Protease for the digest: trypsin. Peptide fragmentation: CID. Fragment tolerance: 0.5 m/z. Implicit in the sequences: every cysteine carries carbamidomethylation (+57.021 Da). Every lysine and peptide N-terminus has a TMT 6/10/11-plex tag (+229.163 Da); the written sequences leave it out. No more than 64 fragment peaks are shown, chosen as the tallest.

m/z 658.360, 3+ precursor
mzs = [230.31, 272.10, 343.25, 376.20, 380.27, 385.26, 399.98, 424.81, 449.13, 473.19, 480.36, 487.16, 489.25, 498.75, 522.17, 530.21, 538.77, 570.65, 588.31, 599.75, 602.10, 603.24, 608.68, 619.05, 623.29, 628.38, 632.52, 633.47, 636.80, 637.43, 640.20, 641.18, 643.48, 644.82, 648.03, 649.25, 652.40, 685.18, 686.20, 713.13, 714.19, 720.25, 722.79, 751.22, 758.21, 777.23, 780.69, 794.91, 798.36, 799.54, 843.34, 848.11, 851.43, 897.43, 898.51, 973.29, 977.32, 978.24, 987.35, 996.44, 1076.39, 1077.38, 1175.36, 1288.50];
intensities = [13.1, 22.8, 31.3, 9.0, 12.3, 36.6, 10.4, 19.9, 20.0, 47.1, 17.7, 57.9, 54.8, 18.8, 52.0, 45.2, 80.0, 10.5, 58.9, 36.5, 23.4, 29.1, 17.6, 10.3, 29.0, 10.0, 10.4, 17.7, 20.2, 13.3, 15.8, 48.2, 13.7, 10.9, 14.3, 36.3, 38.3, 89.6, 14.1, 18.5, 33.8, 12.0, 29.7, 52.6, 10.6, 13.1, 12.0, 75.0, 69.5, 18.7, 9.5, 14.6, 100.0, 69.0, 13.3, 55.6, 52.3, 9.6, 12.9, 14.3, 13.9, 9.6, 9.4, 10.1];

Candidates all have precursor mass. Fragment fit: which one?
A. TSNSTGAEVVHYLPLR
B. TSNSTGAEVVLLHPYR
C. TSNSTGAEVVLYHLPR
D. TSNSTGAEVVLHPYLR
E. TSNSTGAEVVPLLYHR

Candidate C. The matched b and y ions number 16 for A, 16 for B, 21 for C, 18 for D and 14 for E.

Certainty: very strong
Explained peaks:
ion	m/z
y2	272.10
y3	385.26
y4	522.17
y5	685.18
y5²⁺	343.25
y6	798.36
y7	897.43
y7²⁺	449.13
y8	996.44
y8²⁺	498.75
b5	720.25
b6	777.23
b7²⁺	424.81
b8	977.32
b8²⁺	489.25
b9	1076.39
b9²⁺	538.77
b10	1175.36
b10²⁺	588.31
b11	1288.50
b11²⁺	644.82
b13²⁺	794.91
b14²⁺	851.43
b4-NH3	602.10
b8-H2O²⁺	480.36
p-H2O³⁺	652.40
y5 M+1	686.20
y6 M+1	799.54
y7 M+1	898.51
b8 M+1	978.24
b9 M+1	1077.38